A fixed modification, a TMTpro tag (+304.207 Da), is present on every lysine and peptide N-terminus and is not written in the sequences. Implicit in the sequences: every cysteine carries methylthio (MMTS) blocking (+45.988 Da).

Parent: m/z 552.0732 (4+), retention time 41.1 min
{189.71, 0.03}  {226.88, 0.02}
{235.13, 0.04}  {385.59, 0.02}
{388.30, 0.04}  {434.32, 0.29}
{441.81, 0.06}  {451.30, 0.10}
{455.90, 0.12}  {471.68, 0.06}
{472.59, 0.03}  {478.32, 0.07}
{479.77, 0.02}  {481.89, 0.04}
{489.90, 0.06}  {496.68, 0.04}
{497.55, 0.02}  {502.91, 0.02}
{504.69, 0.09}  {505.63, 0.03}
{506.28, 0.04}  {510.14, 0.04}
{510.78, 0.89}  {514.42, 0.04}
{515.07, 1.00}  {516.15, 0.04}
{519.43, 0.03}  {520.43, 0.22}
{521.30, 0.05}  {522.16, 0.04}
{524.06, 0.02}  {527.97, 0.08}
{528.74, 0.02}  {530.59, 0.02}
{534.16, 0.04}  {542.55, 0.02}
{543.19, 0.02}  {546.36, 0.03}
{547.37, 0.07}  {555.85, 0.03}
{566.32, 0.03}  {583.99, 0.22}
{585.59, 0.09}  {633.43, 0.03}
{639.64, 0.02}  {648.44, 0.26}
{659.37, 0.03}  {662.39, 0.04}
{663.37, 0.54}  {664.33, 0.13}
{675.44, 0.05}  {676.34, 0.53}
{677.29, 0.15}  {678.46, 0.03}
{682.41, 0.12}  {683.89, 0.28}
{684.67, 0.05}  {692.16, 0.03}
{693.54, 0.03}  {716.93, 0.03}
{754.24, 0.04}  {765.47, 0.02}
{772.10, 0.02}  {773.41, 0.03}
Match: IEEPHEAKPDK
Confidence: secure, 99%
Also possible: -
Mods: only the fixed ones; Theoretical neutral mass: 2204.2623 Da; Bonds covered: 7 of 10; Residues the ladder does not order: I1-E3, A7-K8
Assigned peaks: y1 +K (451.30); y2 +D (566.32); y3 +P (663.37); y5^2+ +AK (583.99); y8^3+ +PHE (510.78); b3 +IEE (676.34); b4 +P (773.41); b5^2+ +H (455.90); b6^2+ +E (520.43); b8^3+ +AK (515.07); y1-NH3 (434.32); y6^2+ or a3 (648.44); y3 iso1 (664.33); b3 iso1 (677.29)

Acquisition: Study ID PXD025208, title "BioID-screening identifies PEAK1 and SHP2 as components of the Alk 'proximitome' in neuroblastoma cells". Sample: Homo sapiens. Proteolytic enzyme: trypsin. Spectra were recorded on Orbitrap Fusion Lumos using CID fragmentation. Fragment tolerance: 0.5 m/z.